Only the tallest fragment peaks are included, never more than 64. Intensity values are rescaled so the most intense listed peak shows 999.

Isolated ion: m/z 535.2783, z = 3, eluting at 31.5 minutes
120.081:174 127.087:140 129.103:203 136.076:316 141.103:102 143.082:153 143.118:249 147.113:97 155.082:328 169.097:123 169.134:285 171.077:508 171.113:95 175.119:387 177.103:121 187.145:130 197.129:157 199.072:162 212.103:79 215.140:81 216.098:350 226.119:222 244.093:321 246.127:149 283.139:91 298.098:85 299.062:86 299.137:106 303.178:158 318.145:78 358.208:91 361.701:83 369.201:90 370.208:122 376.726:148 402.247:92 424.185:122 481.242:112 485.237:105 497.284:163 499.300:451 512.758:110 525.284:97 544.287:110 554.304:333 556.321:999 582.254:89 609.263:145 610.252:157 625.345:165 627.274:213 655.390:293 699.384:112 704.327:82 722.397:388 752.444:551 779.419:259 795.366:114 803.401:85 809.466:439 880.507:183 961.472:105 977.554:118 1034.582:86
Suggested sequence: [+57.0215]-GETGPAGPAGPVGPVGAR
Confidence: 0.60
Other candidates: GE[+57.0215]TGPAGPAGPVGPVGAR [0.10]; none of these [0.30]
Positional isomers that this scan does not fully resolve.
Ion assignments (best match):
175.119,y1
303.178,y3
402.247,y4
499.300,y5
556.321,y6
655.390,y7
752.444,y8
376.726,y8^2
809.466,y9
880.507,y10
977.554,y11
1034.582,y12
244.093,b2
627.274,b7
795.366,b9
609.263,b7-H2O
216.098,a2
127.087,internal-GP-CO
141.103,internal-PA-CO
155.082,internal-GP
169.097,internal-PA
169.134,internal-PV-CO
197.129,internal-PV
226.119,internal-GPA
283.139,internal-GPAG

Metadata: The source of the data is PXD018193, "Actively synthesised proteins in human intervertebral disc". The origin of the sample is Homo sapiens. The sample: material: nucleus pulposus; treatment: ex vivo explant culture with heavy arginine and lysine in hypoxia (1% oxygen); time: 7 days; medium: arginine- and lysine-free alpha-MEM with 10% dialysed FBS, Arg6 and Lys4. Proteolytic enzyme: trypsin. Instrument = Orbitrap Fusion Lumos; fragmentation = HCD.